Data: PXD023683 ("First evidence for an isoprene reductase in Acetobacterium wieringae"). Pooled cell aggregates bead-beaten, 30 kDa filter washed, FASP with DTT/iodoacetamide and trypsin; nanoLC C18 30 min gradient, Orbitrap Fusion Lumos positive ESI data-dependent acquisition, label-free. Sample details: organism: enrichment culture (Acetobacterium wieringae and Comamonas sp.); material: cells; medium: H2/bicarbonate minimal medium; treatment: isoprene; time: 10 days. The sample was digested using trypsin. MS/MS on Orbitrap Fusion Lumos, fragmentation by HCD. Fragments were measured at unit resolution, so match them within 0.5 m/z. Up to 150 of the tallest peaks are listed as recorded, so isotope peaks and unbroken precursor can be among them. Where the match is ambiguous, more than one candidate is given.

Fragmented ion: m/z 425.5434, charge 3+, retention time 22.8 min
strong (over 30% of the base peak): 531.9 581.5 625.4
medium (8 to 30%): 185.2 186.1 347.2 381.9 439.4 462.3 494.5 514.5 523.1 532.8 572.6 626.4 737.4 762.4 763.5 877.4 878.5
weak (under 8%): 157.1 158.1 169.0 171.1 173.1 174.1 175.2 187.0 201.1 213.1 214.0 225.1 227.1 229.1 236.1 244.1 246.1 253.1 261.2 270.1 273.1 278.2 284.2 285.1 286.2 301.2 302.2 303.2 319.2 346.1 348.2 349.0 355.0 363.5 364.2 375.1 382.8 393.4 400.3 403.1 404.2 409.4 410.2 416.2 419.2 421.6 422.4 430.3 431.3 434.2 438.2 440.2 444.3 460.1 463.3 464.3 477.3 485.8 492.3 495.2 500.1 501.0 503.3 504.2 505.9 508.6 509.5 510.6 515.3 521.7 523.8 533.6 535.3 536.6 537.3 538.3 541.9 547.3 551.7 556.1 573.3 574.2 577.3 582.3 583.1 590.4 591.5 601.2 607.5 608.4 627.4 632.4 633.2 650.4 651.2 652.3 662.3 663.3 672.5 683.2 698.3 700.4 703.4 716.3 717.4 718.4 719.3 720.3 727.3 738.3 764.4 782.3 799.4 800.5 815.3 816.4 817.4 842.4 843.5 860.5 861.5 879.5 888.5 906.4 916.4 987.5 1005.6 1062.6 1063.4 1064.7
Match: IVGQDHYDTAR
Assignment confidence: 0.99
Modified residues: none | Error: +2.6 ppm | Matched intensity: 56% | Observed mass: 1273.608 Da | Order not fixed by the main ion series: T9-A10
Peaks accounted for: y1 175.2; a2 185.2; b2 213.1; y3 347.2; y6++ 381.9; y7++ 439.4; y4 462.3; y4 isotope 463.3; y8++ 503.3; y9++ 531.9; y10++ 581.5; y5 625.4; y5 isotope 626.4; b6 650.4; b6 isotope 651.2; y6 762.4; y6 isotope 763.5; y7 877.4; y7 isotope 878.5; y9 1062.6; y9 isotope 1063.4